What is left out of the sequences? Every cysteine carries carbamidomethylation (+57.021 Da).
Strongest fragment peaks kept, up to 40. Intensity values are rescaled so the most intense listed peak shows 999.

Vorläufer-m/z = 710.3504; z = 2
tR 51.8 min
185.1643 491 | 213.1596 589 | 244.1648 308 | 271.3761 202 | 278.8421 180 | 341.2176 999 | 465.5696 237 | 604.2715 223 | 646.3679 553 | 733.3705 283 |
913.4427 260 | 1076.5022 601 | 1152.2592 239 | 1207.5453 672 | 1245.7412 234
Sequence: VIMYDATVHENK 90%
Formula: C62H98N16O20S | Theoretical neutral mass: 1418.6864 Da | Explained intensity: 47% | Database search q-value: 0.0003 | Protein: Uncharacterized protein aq_2164 (aq_2164, O67915) | Location: 61-72 | Precursor neutral mass: 1418.686 Da
Ions assigned:
ion	m/z
y10	1207.5453
y9	1076.5022
b2	213.1596
a2	185.1643
y8	913.4427
y10++	604.2715

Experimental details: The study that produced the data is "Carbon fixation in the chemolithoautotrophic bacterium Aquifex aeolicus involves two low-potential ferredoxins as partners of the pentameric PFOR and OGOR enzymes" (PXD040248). The sample is from Aquifex aeolicus. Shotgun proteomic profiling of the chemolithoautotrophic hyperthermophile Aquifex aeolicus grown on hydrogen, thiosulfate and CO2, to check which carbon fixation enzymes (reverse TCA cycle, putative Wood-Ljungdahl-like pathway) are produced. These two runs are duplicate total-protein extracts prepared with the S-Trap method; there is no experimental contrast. The peptides come from proteins digested with trypsin. Mass spectrometer Q Exactive, fragmentation HCD.